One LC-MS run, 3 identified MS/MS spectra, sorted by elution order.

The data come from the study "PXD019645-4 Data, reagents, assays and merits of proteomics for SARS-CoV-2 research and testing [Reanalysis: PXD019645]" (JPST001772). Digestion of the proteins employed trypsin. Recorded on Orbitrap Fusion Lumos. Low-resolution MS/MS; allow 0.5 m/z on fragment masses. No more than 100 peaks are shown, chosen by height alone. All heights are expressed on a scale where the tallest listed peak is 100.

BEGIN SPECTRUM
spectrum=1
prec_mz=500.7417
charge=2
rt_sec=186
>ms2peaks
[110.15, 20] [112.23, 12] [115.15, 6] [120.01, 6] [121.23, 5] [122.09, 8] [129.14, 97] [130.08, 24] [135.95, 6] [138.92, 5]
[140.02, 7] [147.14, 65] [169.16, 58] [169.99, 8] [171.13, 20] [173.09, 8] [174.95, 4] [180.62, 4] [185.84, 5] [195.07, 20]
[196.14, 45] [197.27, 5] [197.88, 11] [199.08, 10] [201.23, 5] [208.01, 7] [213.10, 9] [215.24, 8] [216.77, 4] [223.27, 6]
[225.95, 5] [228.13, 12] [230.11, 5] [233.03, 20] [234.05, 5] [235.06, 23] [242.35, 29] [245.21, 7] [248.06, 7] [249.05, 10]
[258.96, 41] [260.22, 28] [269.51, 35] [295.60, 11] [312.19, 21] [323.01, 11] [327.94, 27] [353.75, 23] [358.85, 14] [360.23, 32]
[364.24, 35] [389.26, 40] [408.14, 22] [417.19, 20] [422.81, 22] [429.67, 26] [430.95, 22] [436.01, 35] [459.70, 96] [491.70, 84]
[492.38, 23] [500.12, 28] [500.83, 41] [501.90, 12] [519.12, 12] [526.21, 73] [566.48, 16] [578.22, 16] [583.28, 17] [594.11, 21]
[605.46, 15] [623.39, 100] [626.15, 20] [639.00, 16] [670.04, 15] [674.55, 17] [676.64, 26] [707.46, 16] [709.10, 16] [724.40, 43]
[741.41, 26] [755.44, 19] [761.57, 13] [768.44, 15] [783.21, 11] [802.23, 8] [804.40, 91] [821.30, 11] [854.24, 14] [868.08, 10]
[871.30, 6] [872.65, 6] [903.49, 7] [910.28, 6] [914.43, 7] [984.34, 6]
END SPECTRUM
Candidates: {"EM(ox)TPHEIK": 0.99}
Molecular formula: C42H69N11O15S; Error: -0.7 ppm; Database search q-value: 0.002
Peak identities: y1 (147.14), y2 (260.22), y3 (389.26), y4 (526.21), y5 (623.39), y5 2+ (312.19), y6 (724.40), b6 (741.41), y1-H2O (129.14), b3-H2O (360.23), a2 (249.05), p-H2O 2+ (491.70), H immonium (110.15)

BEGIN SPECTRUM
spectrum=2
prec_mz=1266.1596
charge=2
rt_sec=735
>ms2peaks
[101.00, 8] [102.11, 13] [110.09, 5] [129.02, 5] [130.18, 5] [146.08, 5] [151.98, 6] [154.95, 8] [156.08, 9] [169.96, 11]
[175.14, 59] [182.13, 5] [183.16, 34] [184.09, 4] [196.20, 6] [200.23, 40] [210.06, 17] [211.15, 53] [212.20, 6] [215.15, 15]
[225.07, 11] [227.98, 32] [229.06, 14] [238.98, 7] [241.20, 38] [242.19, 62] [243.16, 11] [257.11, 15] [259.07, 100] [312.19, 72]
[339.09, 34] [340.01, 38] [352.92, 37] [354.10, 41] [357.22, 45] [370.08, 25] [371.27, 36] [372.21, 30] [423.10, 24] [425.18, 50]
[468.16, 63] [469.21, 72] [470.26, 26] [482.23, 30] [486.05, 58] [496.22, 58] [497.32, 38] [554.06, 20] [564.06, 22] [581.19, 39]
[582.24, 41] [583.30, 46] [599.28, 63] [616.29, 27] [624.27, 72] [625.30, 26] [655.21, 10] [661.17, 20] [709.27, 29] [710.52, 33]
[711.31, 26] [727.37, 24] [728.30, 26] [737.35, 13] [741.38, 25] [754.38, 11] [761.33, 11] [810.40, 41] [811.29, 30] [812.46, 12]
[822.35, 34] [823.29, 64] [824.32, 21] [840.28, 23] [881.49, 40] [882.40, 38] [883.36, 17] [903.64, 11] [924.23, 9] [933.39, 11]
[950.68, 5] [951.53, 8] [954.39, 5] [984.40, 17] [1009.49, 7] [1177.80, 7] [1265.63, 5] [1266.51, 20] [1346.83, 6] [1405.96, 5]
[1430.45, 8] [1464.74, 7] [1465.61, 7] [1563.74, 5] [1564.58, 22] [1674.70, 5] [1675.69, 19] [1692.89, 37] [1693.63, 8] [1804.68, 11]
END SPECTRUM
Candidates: {"QVEELQLQVQAQQQAWQALHR": 0.99}
Molecular formula: C110H175N35O34; Error: +0.2 ppm; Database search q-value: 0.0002
Peak identities: y1 (175.14), y2 (312.19), y3 (425.18), y4 (496.22), y5 (624.27), y6 (810.40), y7 (881.49), y8 (1009.49), y12 (1464.74), y13 (1563.74), b2 (227.98), b3 (357.22), b4 (486.05), b5 (599.28), b6 (727.37), b7 (840.28), y14-NH3 (1674.70), b2-H2O (210.06), b2-NH3 (211.15), b3-H2O (339.09), b4-H2O (468.16), b4-NH3 (469.21), b5-H2O (581.19), b5-NH3 (582.24), b6-H2O (709.27), b7-H2O (822.35), b7-NH3 (823.29), b8-NH3 (951.53), a1 (101.00), a2 (200.23), H immonium (110.09), b4-NH3 isotope (470.26), y5 isotope (625.30), b7-NH3 isotope (824.32), y12 isotope (1465.61)

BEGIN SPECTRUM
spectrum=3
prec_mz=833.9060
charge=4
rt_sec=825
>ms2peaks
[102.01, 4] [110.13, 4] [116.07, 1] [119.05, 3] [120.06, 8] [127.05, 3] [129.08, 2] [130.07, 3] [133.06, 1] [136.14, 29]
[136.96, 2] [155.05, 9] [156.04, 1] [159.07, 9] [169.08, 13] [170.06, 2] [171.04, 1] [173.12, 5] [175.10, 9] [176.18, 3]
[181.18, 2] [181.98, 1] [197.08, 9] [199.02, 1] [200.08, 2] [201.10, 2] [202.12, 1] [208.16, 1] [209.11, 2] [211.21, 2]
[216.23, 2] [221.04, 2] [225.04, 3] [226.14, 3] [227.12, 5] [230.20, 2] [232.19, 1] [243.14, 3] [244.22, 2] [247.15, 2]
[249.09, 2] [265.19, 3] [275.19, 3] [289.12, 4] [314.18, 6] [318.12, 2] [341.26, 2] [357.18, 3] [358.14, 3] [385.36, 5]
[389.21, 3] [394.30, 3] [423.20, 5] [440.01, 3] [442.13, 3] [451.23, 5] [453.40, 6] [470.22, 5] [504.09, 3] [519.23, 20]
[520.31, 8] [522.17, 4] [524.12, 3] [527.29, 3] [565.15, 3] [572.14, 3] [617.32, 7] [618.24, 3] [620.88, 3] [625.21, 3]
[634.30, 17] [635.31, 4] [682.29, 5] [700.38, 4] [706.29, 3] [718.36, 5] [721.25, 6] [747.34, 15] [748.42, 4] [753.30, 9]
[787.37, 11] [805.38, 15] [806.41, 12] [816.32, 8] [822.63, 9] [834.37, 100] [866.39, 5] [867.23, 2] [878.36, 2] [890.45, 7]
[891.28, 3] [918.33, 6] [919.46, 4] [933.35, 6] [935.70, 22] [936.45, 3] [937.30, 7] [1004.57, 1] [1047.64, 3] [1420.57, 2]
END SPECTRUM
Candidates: {"AREIFTSLEYGPVPESHAC(cam)ALAWLDTQDR": 0.99}
Molecular formula: C147H222N40O47S; Error: +0.5 ppm; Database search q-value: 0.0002
Peak identities: y1 (175.10), y4 (519.23), y5 (634.30), y6 (747.34), y7 (933.35), y8 (1004.57), y14 2+ (822.63), y16 2+ (935.70), b3 (357.18), b4 (470.22), b5 (617.32), b6 (718.36), b7 (805.38), b2-NH3 (211.21), b6-H2O (700.38), b7-H2O (787.37), a2 (200.08), a8 (890.45), H immonium (110.13), F immonium (120.06), Y immonium (136.14), W immonium (159.07), y4 isotope (520.31), b5 isotope (618.24), y5 isotope (635.31), y6 isotope (748.42)